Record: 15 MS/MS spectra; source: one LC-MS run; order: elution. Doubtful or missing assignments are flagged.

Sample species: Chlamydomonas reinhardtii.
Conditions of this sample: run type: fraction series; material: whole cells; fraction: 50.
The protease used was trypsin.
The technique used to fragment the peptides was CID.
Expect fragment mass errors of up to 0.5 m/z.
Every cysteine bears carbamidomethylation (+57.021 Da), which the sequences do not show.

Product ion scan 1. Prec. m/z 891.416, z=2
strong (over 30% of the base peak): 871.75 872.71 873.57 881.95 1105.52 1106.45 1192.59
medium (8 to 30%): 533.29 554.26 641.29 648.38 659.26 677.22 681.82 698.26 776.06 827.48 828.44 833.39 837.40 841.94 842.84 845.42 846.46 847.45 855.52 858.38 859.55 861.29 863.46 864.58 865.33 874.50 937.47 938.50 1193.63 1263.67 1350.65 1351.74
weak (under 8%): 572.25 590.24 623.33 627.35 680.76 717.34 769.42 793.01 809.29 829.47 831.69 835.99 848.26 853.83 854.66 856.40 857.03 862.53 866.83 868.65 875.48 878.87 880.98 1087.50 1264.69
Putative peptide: GTSSVSASPAPAAATN(deam)GTPH (prob. 0.85)
Formula: C73H116N22O30
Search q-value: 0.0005
Taxon: Chlamydomonas reinhardtii
Ions assigned: y6 (627.35), y7 (698.26), y8 (769.42), y10 (937.47), y12 (1105.52), y13 (1192.59), y14 (1263.67), y15 (1350.65), b7 (590.24), b8 (677.22), b10 (845.42), y12-H2O (1087.50), y14-H2O^2+ (623.33), b7-H2O (572.25), b8-H2O (659.26), b10-H2O (827.48), prec-H2O^2+ (881.95), b10-H2O 13C (828.44), y10 13C (938.50), y12 13C (1106.45), y13 13C (1193.63), y14 13C (1264.69), y15 13C (1351.74)

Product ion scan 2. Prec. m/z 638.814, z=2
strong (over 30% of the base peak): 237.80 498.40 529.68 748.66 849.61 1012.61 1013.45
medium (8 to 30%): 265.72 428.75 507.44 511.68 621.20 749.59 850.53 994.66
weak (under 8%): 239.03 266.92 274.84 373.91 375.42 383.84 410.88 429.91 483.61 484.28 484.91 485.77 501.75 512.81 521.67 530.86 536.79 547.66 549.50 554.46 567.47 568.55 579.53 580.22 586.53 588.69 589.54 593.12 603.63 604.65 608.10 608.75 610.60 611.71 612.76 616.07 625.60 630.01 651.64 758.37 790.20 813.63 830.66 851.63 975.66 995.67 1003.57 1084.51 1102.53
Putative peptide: TYYTPDYVVR (prob. 0.99)
Formula: C60H85N13O18
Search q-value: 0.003
Taxon: Chlamydomonas reinhardtii
Ions assigned: y5 (651.64), y6 (748.66), y7 (849.61), y8 (1012.61), b4 (529.68), y8-H2O (994.66), y9-H2O^2+ (579.53), b4-H2O (511.68), prec-H2O^2+ (630.01), b4-H2O 13C (512.81), b4 13C (530.86), y6 13C (749.59), y7 13C (850.53), y8 13C (1013.45)

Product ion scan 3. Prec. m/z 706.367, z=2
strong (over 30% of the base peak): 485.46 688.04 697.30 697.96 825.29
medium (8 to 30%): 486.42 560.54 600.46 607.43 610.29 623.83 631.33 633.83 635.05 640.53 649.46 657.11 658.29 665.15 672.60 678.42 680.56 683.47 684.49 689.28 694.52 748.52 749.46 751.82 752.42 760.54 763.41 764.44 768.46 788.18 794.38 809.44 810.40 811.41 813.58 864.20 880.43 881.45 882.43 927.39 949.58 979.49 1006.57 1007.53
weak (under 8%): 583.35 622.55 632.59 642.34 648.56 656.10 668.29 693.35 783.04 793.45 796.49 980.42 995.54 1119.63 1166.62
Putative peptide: EYLGWYDPLKK (prob. 0.99)
Formula: C69H98N14O18
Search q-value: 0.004
Taxon: Chlamydomonas reinhardtii
Ions assigned: y4 (485.46), y5 (600.46), y6 (763.41), y7 (949.58), y8 (1006.57), y9^2+ (560.54), b5 (649.46), b7 (927.39), y5-NH3 (583.35), b5-H2O (631.33), b6-H2O (794.38), prec-H2O^2+ (697.30), y4 13C (486.42), y6 13C (764.44), y8 13C (1007.53)

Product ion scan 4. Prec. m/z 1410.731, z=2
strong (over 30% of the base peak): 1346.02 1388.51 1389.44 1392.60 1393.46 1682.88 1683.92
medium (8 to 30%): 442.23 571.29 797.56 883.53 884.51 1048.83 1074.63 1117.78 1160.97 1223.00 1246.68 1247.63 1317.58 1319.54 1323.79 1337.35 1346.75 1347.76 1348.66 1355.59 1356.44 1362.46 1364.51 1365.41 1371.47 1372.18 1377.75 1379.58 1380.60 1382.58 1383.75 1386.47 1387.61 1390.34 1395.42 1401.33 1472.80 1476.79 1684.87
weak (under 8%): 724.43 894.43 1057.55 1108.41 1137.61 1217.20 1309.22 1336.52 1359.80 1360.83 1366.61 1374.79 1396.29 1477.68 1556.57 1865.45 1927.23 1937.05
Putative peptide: EGISISHPCRPLLIATYNPEEGPLR as its M+1 isotope (prob. 0.99)
Formula: C124H199N35O38S
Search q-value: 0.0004
Taxon: Chlamydomonas reinhardtii
Ions assigned: y4 (442.23), y5 (571.29), y7 (797.56), y9 (1074.63), y11 (1246.68), y12 (1359.80), y13 (1472.80), y15 (1682.88), y18^2+ (1048.83), y20^2+ (1160.97), y21^2+ (1217.20), y23^2+ (1317.58), y24^2+ (1346.02), b7 (724.43), b10 (1137.61), y8-NH3 (894.43), y9-NH3 (1057.55), prec-H2O^2+ (1401.33), y11 13C (1247.63), y12 13C (1360.83), y15 13C (1683.92)

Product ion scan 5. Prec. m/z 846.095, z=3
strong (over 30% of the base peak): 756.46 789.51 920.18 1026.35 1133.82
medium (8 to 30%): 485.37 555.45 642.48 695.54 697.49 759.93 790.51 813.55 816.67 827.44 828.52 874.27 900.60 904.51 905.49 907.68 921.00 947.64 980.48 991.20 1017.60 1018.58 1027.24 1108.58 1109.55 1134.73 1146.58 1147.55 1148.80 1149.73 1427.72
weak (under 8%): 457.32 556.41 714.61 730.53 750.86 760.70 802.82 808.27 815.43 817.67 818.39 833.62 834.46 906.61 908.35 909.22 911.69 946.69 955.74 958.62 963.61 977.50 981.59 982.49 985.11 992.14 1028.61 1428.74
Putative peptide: IAYHPDGPEKPAIEIDFSPPWR as its M+1 isotope (prob. 0.99)
Formula: C119H171N29O33
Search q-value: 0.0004
Taxon: Chlamydomonas reinhardtii
Ions assigned: y4 (555.45), y5 (642.48), y6 (789.51), y7 (904.51), y8 (1017.60), y9 (1146.58), y12 (1427.72), y12^2+ (714.61), y16^2+ (920.18), y17^2+ (977.50), y18^2+ (1026.35), b4 (485.37), b6 (697.49), b9 (980.48), b10 (1108.58), b13^2+ (695.54), b14^2+ (759.93), b15^2+ (816.67), b16^2+ (874.27), b17^2+ (947.64), b18^2+ (991.20), a4 (457.32), y4 13C (556.41), y6 13C (790.51), b9 13C (981.59), y8 13C (1018.58), b10 13C (1109.55), y9 13C (1147.55), y12 13C (1428.74)

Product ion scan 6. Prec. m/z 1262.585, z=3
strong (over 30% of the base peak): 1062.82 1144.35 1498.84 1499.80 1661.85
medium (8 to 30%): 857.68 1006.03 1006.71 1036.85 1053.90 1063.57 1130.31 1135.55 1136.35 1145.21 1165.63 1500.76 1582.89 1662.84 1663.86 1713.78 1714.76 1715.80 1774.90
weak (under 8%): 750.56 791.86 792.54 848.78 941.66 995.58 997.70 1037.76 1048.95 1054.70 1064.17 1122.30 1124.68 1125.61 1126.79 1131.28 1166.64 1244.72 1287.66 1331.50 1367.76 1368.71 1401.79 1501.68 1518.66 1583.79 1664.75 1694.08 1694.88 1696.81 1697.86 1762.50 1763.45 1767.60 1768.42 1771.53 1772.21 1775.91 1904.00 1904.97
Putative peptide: NHFPAHYQGISDTNMPAELYPNYCTIEYTLPK as its M+1 isotope (prob. 0.60); or NHFPAHYQGISDTN(deam)MPAELYPNYCTIEYTLPK (prob. 0.20); or NHFPAHYQGISDTNMPAELYPN(deam)YCTIEYTLPK (prob. 0.05)
The extra dalton could be deamidation or an isotope peak.
Taxon: Chlamydomonas reinhardtii
Ions assigned, taking the likeliest candidate: y6 (750.56), y9 (1124.68), y10 (1287.66), y11 (1401.79), y12 (1498.84), y13 (1661.85), y14 (1774.90), y15 (1904.00), y17^2+ (1036.85), y29^2+ (1694.08), y30^2+ (1767.60), b8 (995.58), b10 (1165.63), b12 (1367.76), b15 (1713.78), b15^2+ (857.68), b17^2+ (941.66), b18^2+ (1006.03), b19^2+ (1062.82), b20^2+ (1144.35), b30^2+ (1771.53), b15-NH3 (1696.81), b30-H2O^2+ (1762.50), b19-H2O^2+ or b19-NH3^2+ (1053.90), b27^2+ or b14 (1582.89), y9 13C (1125.61), b10 13C (1166.64), b12 13C (1368.71), y12 13C (1499.80), y13 13C (1662.84), b15-NH3 13C (1697.86), y14 13C (1775.91), y15 13C (1904.97)

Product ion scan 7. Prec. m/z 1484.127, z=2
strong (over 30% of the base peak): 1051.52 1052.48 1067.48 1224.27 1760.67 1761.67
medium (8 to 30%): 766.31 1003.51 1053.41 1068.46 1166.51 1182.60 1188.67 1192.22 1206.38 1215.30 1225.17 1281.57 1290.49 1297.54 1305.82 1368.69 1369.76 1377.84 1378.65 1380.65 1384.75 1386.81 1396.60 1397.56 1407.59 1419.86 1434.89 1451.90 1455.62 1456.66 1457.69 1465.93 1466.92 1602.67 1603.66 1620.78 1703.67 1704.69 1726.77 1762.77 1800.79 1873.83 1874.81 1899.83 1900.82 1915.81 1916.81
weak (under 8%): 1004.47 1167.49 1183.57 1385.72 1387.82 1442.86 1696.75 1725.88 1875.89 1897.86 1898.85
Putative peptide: VLGSYPMDTELGTM(ox)SSDDPGMMQNMSR as its M+1 isotope (prob. 0.99)
Formula: C119H192N32O46S5
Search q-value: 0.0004
Taxon: Chlamydomonas reinhardtii
Ions assigned: y6 (766.31), y9 (1051.52), y10 (1166.51), y11 (1281.57), y13 (1455.62), y14 (1602.67), y15 (1703.67), y16 (1760.67), y17 (1873.83), y22^2+ (1224.27), y23^2+ (1305.82), y25^2+ (1377.84), b17 (1800.79), b18 (1915.81), b11-H2O (1188.67), b18-H2O (1897.86), y12 or y25-H2O^2+ (1368.69), y9 13C (1052.48), y10 13C (1167.49), y13 13C (1456.66), y14 13C (1603.66), y15 13C (1704.69), y16 13C (1761.67), y17 13C (1874.81), b18 13C (1916.81)

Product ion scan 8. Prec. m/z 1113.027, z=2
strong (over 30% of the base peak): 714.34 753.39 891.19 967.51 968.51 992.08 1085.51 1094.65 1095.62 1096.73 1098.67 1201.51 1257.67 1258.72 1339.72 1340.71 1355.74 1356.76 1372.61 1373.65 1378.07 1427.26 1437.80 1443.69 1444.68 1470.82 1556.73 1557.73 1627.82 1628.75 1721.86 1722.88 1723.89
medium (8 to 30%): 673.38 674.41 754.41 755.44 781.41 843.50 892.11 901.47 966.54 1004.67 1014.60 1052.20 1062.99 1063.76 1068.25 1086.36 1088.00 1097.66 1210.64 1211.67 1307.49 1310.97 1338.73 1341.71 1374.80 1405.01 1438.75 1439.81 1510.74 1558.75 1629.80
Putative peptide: VPGDEVALADGDELEFGSFTR as its M+1 isotope (prob. 0.99)
Formula: C97H146N24O36
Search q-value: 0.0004
Taxon: Chlamydomonas reinhardtii
Ions assigned: y6 (714.34), y7 (843.50), y9 (1085.51), y11 (1257.67), y12 (1372.61), y13 (1443.69), y14 (1556.73), y15 (1627.82), y19^2+ (1014.60), y20^2+ (1062.99), b8 (781.41), b10 (967.51), b15 (1510.74), b10 13C (968.51), y11 13C (1258.72), y12 13C (1373.65), y13 13C (1444.68), y15 13C (1628.75)

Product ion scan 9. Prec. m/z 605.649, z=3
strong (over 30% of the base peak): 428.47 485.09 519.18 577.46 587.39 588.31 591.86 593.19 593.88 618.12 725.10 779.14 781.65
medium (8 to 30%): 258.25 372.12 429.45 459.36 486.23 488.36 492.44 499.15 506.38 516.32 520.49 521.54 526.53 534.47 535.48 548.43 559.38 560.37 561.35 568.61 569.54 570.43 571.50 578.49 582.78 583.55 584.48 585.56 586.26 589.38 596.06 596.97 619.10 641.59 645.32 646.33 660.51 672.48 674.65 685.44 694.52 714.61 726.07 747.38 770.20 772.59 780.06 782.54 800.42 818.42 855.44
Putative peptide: AWELFHLVASTMPPSK as its M+1 isotope (prob. 0.99)
Formula: C85H128N20O22S
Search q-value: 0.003
Ions assigned: y4 (428.47), y5 (559.38), y6 (660.51), y7 (747.38), y8 (818.42), y9^2+ (459.36), y13^2+ (714.61), y14^2+ (779.14), b2 (258.25), b9^2+ (534.47), y4 13C (429.45)

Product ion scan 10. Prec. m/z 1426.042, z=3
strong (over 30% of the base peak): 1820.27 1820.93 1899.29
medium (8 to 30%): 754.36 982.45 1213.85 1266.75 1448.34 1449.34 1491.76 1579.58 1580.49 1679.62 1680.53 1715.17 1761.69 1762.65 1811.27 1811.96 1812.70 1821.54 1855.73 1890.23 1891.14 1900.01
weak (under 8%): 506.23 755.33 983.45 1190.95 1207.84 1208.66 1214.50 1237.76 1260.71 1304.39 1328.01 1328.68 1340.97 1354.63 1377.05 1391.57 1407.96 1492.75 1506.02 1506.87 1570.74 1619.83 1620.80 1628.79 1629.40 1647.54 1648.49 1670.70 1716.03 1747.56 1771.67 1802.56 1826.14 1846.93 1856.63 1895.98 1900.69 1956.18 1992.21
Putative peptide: FFAISAPLATVFDNTGKDTVVQ(deam)FSVKHEQDLDCGGGYIK (prob. 0.40); or FFAISAPLATVFDNTGKDTVVQFSVKHEQDLDCGGGYIK as its M+1 isotope (prob. 0.25); or FFAISAPLATVFDN(deam)TGKDTVVQFSVKHEQDLDCGGGYIK (prob. 0.15); or FFAISAPLATVFDNTGKDTVVQFSVKHEQ(deam)DLDCGGGYIK (prob. 0.10)
The extra dalton could be deamidation or an isotope peak.
Taxon: Chlamydomonas reinhardtii
Ions assigned, taking the likeliest candidate: y7 (754.36), y9 (982.45), y12 (1354.63), y13 (1491.76), y14 (1619.83), y21^2+ (1190.95), y25^2+ (1391.57), y28^2+ (1579.58), y29^2+ (1629.40), y30^2+ (1679.62), y31^2+ (1715.17), y33^2+ (1820.27), y34^2+ (1855.73), y36^2+ (1956.18), b18 (1895.98), b32^2+ (1761.69), y28-H2O^2+ (1570.74), y34-H2O^2+ (1846.93), y35^3+ or b35^3+ (1266.75), y35^2+ or b35^2+ (1899.29), y7 13C (755.33), y9 13C (983.45), y13 13C (1492.75), y14 13C (1620.80)

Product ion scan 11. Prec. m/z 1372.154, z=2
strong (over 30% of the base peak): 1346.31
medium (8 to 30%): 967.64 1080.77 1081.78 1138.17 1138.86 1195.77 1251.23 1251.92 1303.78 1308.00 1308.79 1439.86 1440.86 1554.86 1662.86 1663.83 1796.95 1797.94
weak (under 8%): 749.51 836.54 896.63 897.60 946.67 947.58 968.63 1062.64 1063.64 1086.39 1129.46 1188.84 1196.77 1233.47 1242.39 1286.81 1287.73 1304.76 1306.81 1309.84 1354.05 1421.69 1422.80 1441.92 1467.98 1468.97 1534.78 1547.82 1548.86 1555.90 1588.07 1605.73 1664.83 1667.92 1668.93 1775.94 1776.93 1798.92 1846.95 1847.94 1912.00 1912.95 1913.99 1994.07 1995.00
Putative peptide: KLPEPHEDELDMLDLAFGLTDTSR as its M+1 isotope (prob. 0.55)
Ions assigned: y7 (749.51), y8 (896.63), y9 (967.64), y10 (1080.77), y11 (1195.77), y12 (1308.79), y13 (1439.86), y14 (1554.86), y15 (1667.92), y16 (1796.95), y17 (1912.00), y20^2+ (1138.17), y22^2+ (1251.23), y23^2+ (1308.00), b8 (946.67), b10 (1188.84), b11 (1303.78), b13 (1547.82), b14 (1662.86), b15 (1775.94), b16 (1846.95), b17 (1994.07), y10-H2O (1062.64), b11-NH3 (1286.81), y8 13C (897.60), b8 13C (947.58), y9 13C (968.63), y10 13C (1081.78), y11 13C (1196.77), b11 13C (1304.76), y12 13C (1309.84), y13 13C (1440.86), b13 13C (1548.86), y14 13C (1555.90), b14 13C (1663.83), y15 13C (1668.93), b15 13C (1776.93), y16 13C (1797.94), b16 13C (1847.94), y17 13C (1912.95), b17 13C (1995.00)

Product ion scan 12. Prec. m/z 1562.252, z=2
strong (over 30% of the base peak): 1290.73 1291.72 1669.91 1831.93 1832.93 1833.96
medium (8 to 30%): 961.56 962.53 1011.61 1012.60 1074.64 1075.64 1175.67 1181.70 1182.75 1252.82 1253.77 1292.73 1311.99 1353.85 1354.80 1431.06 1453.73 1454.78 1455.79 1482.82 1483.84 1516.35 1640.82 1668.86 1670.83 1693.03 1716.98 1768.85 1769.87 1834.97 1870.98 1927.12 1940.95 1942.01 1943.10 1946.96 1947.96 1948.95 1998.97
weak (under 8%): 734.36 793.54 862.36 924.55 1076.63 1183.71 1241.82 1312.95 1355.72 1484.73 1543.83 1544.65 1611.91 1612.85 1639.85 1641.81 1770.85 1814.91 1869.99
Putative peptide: KVVGCSCAVITDYGEETAGLSMLQEYLK as its M+2 isotope (prob. 0.99)
Formula: C134H217N33O46S3
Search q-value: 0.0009
Taxon: Chlamydomonas reinhardtii
Ions assigned: y6 (793.54), y7 (924.55), y8 (1011.61), y10 (1181.70), y11 (1252.82), y12 (1353.85), y13 (1482.82), y14 (1611.91), y15 (1668.86), y16 (1831.93), y17 (1946.96), b8 (862.36), b9 (961.56), b10 (1074.64), b11 (1175.67), b12 (1290.73), b13 (1453.73), b15 (1639.85), b16 (1768.85), b17 (1869.99), b18 (1940.95), y16-NH3 (1814.91), b9 13C (962.53), y8 13C (1012.60), b10 13C (1075.64), y10 13C (1182.75), y11 13C (1253.77), b12 13C (1291.72), y12 13C (1354.80), y14 13C (1612.85)

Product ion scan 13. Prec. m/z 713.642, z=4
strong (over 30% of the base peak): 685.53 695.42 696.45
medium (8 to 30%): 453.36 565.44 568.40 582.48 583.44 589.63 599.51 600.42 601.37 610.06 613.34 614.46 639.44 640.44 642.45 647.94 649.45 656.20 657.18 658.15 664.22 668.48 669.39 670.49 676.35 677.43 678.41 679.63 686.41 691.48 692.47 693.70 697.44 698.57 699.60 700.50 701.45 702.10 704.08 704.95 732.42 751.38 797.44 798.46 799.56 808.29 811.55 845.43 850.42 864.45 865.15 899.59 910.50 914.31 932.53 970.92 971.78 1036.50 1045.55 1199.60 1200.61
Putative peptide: EKLDNLITTKPVVYLVNLSAADFMR as its M+1 isotope (prob. 0.98)
Formula: C129H212N32O38S
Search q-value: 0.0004
Taxon: Chlamydomonas reinhardtii
Ions assigned: y3 (453.36), y4 (568.40), y5 (639.44), y7 (797.44), y8 (910.50), b5 (600.42), b14^2+ (808.29), b16^2+ (914.31), b6-H2O (695.42), b18^3+ or a6 (685.53), y7 13C (798.46)

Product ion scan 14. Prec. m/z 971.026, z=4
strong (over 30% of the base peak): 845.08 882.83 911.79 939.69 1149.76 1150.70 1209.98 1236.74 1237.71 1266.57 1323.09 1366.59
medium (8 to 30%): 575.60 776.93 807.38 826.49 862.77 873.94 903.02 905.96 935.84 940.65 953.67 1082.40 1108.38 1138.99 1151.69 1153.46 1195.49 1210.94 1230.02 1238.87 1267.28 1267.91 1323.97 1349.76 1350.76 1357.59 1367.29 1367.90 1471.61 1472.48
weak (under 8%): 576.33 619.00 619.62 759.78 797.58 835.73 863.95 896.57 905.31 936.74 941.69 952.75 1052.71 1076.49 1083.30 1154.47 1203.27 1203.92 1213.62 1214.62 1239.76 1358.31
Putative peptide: AAIPALVLLTPHLSHSPDVPDCLLLSPLPYFEDIR as its M+1 isotope (prob. 0.90)
Formula: C180H283N43O50S
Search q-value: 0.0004
Taxon: Chlamydomonas reinhardtii
Ions assigned: y7 (939.69), y8 (1052.71), y9 (1149.76), y9^2+ (575.60), y10 (1236.74), y10^2+ (619.00), y11 (1349.76), b9 (862.77), b23^2+ (1209.98), b24^2+ (1266.57), b25^2+ (1323.09), b26^2+ (1366.59), b28^2+ (1471.61), b26-H2O^2+ (1357.59), b9 13C (863.95), y7 13C (940.65), y9 13C (1150.70), y10 13C (1237.71), y11 13C (1350.76)

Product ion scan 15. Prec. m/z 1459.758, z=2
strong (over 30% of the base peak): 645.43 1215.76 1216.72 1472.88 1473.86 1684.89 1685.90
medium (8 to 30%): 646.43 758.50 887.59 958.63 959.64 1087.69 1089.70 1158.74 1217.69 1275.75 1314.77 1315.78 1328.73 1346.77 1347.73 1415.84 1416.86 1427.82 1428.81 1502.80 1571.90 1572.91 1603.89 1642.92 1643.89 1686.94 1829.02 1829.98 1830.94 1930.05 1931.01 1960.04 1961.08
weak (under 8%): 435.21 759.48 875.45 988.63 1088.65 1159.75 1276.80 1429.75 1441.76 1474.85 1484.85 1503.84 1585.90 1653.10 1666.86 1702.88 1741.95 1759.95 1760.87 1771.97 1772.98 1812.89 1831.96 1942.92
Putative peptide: SLVAEMMILTGEAVGTVGAEAELPLPYR as its M+1 isotope (prob. 0.99)
Formula: C129H213N31O41S2
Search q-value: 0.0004
Ions assigned: y3 (435.21), y5 (645.43), y6 (758.50), y7 (887.59), y8 (958.63), y9 (1087.69), y10 (1158.74), y11 (1215.76), y12 (1314.77), y13 (1415.84), y14 (1472.88), y15 (1571.90), y16 (1642.92), y17 (1771.97), y18 (1829.02), y19 (1930.05), b8 (875.45), b9 (988.63), b10 (1089.70), b12 (1275.75), b13 (1346.77), b15 (1502.80), b16 (1603.89), b17 (1702.88), b18 (1759.95), b20 (1960.04), b13-H2O (1328.73), b14-H2O (1427.82), b15-H2O (1484.85), b16-H2O (1585.90), b17-H2O (1684.89), b18-H2O (1741.95), b19-H2O (1812.89), y5 13C (646.43), y6 13C (759.48), y8 13C (959.64), y9 13C (1088.65), y10 13C (1159.75), y11 13C (1216.72), b12 13C (1276.80), y12 13C (1315.78), b13 13C (1347.73), y13 13C (1416.86), b14-H2O 13C (1428.81), y14 13C (1473.86), b15 13C (1503.84), y15 13C (1572.91), y16 13C (1643.89), b17-H2O 13C (1685.90), b18 13C (1760.87), y17 13C (1772.98), y18 13C (1829.98), y19 13C (1931.01), b20 13C (1961.08)